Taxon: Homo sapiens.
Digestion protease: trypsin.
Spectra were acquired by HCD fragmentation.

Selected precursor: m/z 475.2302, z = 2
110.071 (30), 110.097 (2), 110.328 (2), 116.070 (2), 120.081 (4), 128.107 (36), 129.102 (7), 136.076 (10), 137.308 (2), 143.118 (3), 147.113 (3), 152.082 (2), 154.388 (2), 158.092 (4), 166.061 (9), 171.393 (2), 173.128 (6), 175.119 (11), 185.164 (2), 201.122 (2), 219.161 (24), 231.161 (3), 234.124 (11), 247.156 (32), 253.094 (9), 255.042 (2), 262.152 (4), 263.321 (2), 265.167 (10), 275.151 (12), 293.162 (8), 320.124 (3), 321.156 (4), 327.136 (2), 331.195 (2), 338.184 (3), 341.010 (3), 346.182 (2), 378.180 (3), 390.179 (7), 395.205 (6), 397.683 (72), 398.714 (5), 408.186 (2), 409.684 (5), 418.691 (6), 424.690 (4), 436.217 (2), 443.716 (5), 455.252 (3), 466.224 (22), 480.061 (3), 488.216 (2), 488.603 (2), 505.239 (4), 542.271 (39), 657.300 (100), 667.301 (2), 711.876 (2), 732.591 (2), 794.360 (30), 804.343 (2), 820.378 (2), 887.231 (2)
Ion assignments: 175.119 y1 +R | 338.184 y2 +Y | 395.205 y3 +G | 542.271 y4 +F | 657.300 y5 +D | 794.360 y6 +H | 397.683 y6²⁺ | 293.162 b2 +(ac)-LH | 408.186 b3 +D | 158.092 y1-NH3 | 321.156 y2-NH3 | 378.180 y3-NH3 | 275.151 b2-H2O | 390.179 b3-H2O | 128.107 a1 | 265.167 a2 | 466.224 p-H2O²⁺ | 253.094 internal-HD | 320.124 internal-DFG | 110.071 imm(H) | 120.081 imm(F) | 136.076 imm(Y)
ID: (ac)-LHDFGYR (prob. 0.99)
Modifications: acetylation on the N-terminus; Mass error: +0.5 ppm; Intensity explained: 70%; Bonds covered: 6 of 6; Protein: Nicotinamide phosphoribosyltransferase (NAMPT, P43490)